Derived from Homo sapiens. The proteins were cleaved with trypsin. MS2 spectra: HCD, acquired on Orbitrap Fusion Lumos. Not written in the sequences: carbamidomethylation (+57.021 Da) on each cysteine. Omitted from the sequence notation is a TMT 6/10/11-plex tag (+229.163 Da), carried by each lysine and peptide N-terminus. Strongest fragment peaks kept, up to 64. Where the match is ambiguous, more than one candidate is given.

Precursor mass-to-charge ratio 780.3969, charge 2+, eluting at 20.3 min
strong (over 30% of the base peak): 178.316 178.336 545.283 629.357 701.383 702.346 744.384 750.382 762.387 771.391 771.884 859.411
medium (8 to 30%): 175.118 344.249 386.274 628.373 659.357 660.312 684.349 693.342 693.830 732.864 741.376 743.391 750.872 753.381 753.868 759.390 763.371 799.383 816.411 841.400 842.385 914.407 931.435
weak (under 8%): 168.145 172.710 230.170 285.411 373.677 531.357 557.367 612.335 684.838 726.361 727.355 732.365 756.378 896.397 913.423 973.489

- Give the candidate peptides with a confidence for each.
  RGADDDRPSWR
Confidence in the match: high, 99%

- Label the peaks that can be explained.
  y_1: 175.118
tag ion: 230.170
b_1: 386.274
y_4: 545.283
b_4-NH3: 612.335
b_4: 629.357
b_10^2: 693.342
y_5: 701.383
b_5-NH3: 727.355
b_5: 744.384
precursor-H2O^2: 771.391
precursor-NH3^2: 771.884
y_6-NH3: 799.383
y_6: 816.411
b_6-H2O: 841.400
b_6-NH3: 842.385
b_6: 859.411
y_7-H2O: 913.423
y_7-NH3: 914.407
y_7: 931.435

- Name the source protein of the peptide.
  Eukaryotic translation initiation factor 3 subunit A (EIF3A, Q14152), residues 980 to 990.